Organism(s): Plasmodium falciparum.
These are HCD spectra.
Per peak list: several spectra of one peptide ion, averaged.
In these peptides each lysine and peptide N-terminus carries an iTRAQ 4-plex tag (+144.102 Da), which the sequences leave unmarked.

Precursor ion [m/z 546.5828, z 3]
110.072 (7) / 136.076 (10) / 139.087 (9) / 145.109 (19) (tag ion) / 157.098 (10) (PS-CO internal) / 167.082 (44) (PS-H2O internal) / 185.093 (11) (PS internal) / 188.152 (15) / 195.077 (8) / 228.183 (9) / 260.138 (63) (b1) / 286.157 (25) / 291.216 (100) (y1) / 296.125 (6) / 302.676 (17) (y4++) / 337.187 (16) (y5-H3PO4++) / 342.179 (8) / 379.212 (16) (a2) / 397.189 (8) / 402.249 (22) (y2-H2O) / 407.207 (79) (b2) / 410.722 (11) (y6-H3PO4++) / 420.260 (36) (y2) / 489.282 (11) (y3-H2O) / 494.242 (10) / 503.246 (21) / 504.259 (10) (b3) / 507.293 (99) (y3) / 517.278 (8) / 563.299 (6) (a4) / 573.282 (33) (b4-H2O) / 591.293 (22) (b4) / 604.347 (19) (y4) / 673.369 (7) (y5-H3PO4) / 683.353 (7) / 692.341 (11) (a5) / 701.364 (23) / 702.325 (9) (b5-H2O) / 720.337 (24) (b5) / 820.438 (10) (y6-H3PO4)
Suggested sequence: DFPSEFS[Phospho]PSEK
Match probability: 99%
Also possible: none
PTMs: phosphorylation on S7
Molecular formula: C65[13C]6H105N14[15N]2O26P
Monoisotopic mass: 1636.7266 Da
Bond coverage: 9 of 10